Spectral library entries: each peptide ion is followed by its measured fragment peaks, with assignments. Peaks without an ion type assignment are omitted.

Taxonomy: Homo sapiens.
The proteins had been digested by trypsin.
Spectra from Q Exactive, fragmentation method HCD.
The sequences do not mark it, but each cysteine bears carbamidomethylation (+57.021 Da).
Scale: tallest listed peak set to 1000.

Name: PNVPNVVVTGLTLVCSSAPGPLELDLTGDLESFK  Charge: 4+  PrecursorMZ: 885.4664
(120.081, 555) = immonium F
(129.103, 402) = y1-H2O
(130.087, 198) = y1-NH3
(133.044, 373) = immonium C(cam)
(147.113, 427) = y1
(155.082, 305) = int. PG
(159.076, 167) = int. TG
(183.150, 236) = int. PL-CO
(197.129, 191) = int. VP
(201.124, 244) = int. VT
(211.144, 162) = int. PL
(212.103, 810) = b2
(215.140, 325) = int. LT
(243.135, 170) = int. LE
(248.071, 165) = int. CS
(260.107, 166) = int. VC
(294.182, 286) = y2
(311.172, 1000) = b3
(340.187, 268) = int. PLE
(365.219, 445) = int. PGPL
(381.214, 552) = y3
(410.241, 469) = int. VPNV
(494.262, 461) = int. PGPLE
(509.311, 303) = int. PNVVV
(510.259, 164) = y4
(568.300, 183) = int. PLELD
(607.349, 324) = int. PGPLEL
(621.338, 657) = b6
(623.343, 424) = y5
(720.407, 618) = b7
(795.390, 942) = y7
(819.477, 436) = b8
(865.950, 759) = y16 2+
(866.450, 914) = y16 2+ M+1
(896.438, 711) = y8
(977.546, 160) = b10
(1009.526, 312) = y9
(1124.548, 394) = y10
(1173.666, 336) = b12-H2O
(1237.636, 205) = y11
Chance of being right: 99%

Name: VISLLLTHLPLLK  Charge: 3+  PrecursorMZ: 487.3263
(110.072, 139) = immonium H
(129.103, 202) = y1-H2O
(130.087, 171) = y1-NH3
(147.113, 238) = y1
(173.129, 466) = int. IS-CO
(183.150, 33) = int. LP-CO
(185.165, 1000) = a2
(187.145, 35) = y3 2+
(199.181, 364) = int. LL-CO
(201.124, 460) = int. IS
(211.144, 80) = int. LP
(213.160, 162) = b2
(215.139, 43) = int. LT
(223.156, 40) = int. HL-CO
(227.176, 137) = int. LL
(239.115, 53) = int. TH
(242.187, 31) = y2-H2O
(251.151, 79) = int. HL
(260.197, 122) = y2
(296.198, 65) = int. ISL-H2O
(314.208, 235) = int. ISL
(324.229, 61) = int. LPL
(352.199, 125) = int. LTH
(360.743, 70) = y6 2+
(411.269, 83) = y7 2+
(465.284, 78) = int. LLTH
(467.810, 71) = y8 2+
(470.335, 426) = y4
(524.351, 74) = y9 2+
(583.420, 94) = y5
(624.409, 63) = y11 2+
(720.478, 99) = y6
(821.530, 203) = y7
(934.614, 117) = y8
(1047.698, 58) = y9
Chance of being right: 99%

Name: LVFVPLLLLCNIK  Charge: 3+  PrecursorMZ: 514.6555
(120.081, 400) = immonium F
(129.103, 141) = y1-H2O
(130.087, 92) = y1-NH3
(133.044, 120) = immonium C(cam)
(147.113, 205) = y1
(183.150, 587) = int. PL-CO
(185.165, 1000) = a2
(197.129, 50) = int. VP
(199.181, 358) = int. LL-CO
(211.145, 748) = int. PL
(213.160, 569) = b2
(219.150, 454) = int. VF-CO
(227.176, 181) = int. LL
(247.145, 287) = int. VF
(260.198, 136) = y2
(274.122, 257) = int. LC
(275.081, 350) = int. CN
(310.213, 156) = int. VPL
(324.182, 96) = y5 2+
(324.229, 603) = int. PLL
(344.197, 50) = int. FVP
(346.213, 54) = int. VFV
(357.214, 111) = y3-NH3
(360.229, 711) = b3
(374.241, 255) = y3
(387.207, 56) = int. LLC
(388.166, 382) = int. LCN
(423.298, 106) = int. VPLL
(431.303, 193) = a4
(437.314, 188) = int. PLLL
(457.283, 208) = int. FVPL
(459.298, 305) = b4
(501.251, 157) = int. LLCN
(517.246, 148) = y4-NH3
(534.272, 799) = y4
(542.335, 67) = y9 2+
(556.350, 142) = b5
(647.357, 908) = y5
(669.435, 166) = b6
(760.441, 600) = y6
(873.524, 344) = y7
(986.610, 49) = y8
(1083.664, 71) = y9
Chance of being right: 99%

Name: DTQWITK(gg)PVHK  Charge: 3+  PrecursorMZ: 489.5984
(101.072, 301) = immonium Q
(110.072, 1000) = immonium H
(129.103, 602) = y1-H2O
(130.087, 289) = y1-NH3
(147.113, 482) = y1
(159.092, 175) = immonium W
(189.087, 439) = a2
(199.072, 281) = b2-H2O
(217.082, 159) = b2
(266.162, 149) = y2-H2O
(284.172, 239) = y2
(327.130, 115) = b3-H2O
(334.187, 95) = int. PVH
(412.244, 190) = y6 2+
(462.283, 76) = y4-H2O
(480.295, 528) = y4
(616.850, 84) = y9-H2O 2+
(823.481, 213) = y6
Chance of being right: 99%